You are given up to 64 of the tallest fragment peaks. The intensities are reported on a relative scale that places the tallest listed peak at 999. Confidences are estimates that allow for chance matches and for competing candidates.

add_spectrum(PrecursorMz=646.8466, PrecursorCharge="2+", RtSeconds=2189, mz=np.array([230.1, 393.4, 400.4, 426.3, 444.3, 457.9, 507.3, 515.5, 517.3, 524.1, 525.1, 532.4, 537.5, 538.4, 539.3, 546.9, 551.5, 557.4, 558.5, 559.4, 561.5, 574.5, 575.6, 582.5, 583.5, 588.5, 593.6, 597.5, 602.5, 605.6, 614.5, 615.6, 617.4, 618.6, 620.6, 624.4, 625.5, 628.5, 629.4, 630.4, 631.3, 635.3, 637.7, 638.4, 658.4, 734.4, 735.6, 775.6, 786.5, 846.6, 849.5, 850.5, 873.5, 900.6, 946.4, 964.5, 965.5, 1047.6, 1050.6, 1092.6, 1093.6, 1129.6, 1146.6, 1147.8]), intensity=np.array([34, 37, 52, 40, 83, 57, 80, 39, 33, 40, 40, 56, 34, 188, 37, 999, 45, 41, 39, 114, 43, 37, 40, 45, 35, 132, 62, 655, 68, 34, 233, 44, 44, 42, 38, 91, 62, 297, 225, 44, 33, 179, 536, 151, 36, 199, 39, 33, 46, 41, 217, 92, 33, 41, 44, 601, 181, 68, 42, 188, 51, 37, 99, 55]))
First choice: VTKDDVQNFVK
Confidence: 0.99
Elemental formula: C57H93N15O19
Calculated monoisotopic mass: 1291.6772 Da
Precursor error: +1.1 ppm
Matched intensity: 65%
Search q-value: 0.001
Observed mass: 1291.679 Da
Order not shown by the fragments: none
Labelled peaks: 393.4 y3; 426.3 b4-H2O; 444.3 b4; 507.3 y4; 546.9 y9^2+; 559.4 b5; 588.5 y10-H2O^2+; 597.5 y10^2+; 617.4 y5-H2O; 635.3 y5; 637.7 p-H2O^2+; 658.4 b6; 734.4 y6; 735.6 y6 13C; 786.5 b7; 849.5 y7; 850.5 y7 13C; 964.5 y8; 965.5 y8 13C; 1047.6 b9; 1092.6 y9; 1093.6 y9 13C; 1129.6 b10-NH3; 1146.6 b10; 1147.8 b10 13C

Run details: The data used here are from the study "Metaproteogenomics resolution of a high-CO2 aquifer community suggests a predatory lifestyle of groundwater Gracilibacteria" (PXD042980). Recorded for this sample: organism: groundwater microbial community; material: filtered groundwater biomass; setting: high-CO2 cold-water geyser groundwater; extract: SDS protein extract, in-gel tryptic digest. The protease here was trypsin. The mass spectrometer used was LTQ Orbitrap Elite, with CID as the fragmentation method. Fragment masses are of low resolution, good to about 0.5 m/z.